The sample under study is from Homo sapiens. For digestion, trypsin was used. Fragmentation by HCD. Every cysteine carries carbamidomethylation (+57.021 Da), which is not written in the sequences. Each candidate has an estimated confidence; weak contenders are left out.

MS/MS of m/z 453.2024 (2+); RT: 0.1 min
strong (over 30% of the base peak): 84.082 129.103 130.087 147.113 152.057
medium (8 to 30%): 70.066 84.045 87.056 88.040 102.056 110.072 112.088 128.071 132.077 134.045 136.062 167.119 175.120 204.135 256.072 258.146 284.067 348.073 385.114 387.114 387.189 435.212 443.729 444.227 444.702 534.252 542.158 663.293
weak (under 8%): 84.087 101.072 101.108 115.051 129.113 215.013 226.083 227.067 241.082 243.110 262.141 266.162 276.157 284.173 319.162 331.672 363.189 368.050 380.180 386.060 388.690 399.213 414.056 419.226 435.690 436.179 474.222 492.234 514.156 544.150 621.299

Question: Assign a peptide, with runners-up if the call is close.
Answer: NQEDNTGK (prob. 99%)

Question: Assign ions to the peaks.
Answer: immonium E-18 at 84.045, immonium K-17 at 84.082, a_1 at 87.056, immonium D at 88.040, immonium Q at 101.072, immonium K at 101.108, immonium E at 102.056, y_1-18 at 129.103, y_1-17 at 130.087, y_1 at 147.113, y_2 at 204.135, b_2-17 at 226.083, b_2 at 243.110, y_4 at 419.226, y_5 at 534.252, y_6 at 663.293

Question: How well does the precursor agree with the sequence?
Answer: The m/z calculates to 453.2016, so the error is +1.8 ppm.

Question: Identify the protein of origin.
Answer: DNA ligase 1 (LIG1, P18858), residues 590 to 597.

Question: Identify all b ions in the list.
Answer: b2.